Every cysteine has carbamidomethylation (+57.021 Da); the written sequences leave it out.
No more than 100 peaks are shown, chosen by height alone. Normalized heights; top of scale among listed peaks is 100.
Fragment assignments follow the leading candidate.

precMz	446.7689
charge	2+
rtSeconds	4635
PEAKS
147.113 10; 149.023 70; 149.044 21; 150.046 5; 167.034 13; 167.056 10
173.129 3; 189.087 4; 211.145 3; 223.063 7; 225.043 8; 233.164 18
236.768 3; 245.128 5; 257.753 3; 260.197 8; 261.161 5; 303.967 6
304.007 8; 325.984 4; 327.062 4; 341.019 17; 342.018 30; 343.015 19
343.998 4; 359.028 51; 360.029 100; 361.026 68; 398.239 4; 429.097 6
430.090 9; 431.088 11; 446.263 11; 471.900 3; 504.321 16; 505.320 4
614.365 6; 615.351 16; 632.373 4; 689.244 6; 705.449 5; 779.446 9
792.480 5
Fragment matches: 147.113 y1, 260.197 y2, 504.321 y4, 632.373 y5, 779.446 y6, 261.161 b2, 615.351 y5-NH3, 233.164 a2, 505.320 y4 M+1
Possible peptides:
1. IFQPFLK - 75%
2. LFQPFLK - 15%
Mass alone cannot separate the I and L versions.
Neutral mass: 891.523 Da

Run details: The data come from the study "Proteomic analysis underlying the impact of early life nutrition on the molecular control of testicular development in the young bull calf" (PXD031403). Sample origin: Bos taurus. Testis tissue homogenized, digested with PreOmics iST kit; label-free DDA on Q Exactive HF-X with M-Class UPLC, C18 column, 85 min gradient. Sample details: material: testes parenchyma. The protease used was trypsin. Fragmentation by HCD.